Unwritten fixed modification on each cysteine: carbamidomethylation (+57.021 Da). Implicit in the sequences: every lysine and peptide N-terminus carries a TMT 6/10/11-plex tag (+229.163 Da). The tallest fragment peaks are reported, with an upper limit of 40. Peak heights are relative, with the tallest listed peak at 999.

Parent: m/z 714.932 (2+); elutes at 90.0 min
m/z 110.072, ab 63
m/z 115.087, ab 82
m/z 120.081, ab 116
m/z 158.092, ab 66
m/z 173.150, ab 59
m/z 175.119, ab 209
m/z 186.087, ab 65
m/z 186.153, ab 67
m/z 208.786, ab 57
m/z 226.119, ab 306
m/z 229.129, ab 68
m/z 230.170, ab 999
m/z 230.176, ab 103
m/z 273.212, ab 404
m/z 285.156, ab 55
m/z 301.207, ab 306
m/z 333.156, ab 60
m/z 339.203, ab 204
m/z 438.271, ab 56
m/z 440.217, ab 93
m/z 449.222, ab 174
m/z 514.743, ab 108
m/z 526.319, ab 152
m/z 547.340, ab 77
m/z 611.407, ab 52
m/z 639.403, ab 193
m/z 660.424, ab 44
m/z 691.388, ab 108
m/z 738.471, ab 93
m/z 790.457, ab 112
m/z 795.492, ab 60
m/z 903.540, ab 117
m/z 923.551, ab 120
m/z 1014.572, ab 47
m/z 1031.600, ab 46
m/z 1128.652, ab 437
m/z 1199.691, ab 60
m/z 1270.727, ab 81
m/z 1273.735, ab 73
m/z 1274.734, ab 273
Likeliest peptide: APQLVGQFIAR
Conf.: very high, 99%
Formula: C63[13C]4H110N17[15N]O16; Intensity explained: 76%; Cleavages seen: 8 of 10; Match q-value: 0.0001; Protein: Programmed cell death protein 4 (PDCD4, Q53EL6); Taxon: Homo sapiens; Precursor neutral mass: 1427.849 Da
Fragment matches: 120.08 = imm(F), 158.09 = y1-NH3, 175.12 = y1, 186.09 = int(GQ), 226.12 = int(PQ), 229.13 = y2-NH3, 230.17 = cleaved tag, 273.21 = a1, 285.16 = int(VGQ), 301.21 = b1, 333.16 = int(GQF), 339.20 = int(PQL), 438.27 = int(PQLV), 526.32 = b3, 611.41 = a4, 639.40 = b4, 691.39 = y6, 738.47 = b5, 790.46 = y7, 795.49 = b6, 903.54 = y8, 923.55 = b7, 1014.57 = y9-NH3, 1031.60 = y9, 1128.65 = y10

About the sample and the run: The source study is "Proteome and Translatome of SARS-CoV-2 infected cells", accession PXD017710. The analysed material came from Homo sapiens. Sample conditions: run type: fraction series; material: cells; fraction: 8. Proteolytic enzyme: trypsin. Precursors were fragmented using HCD; instrument: Q Exactive HF.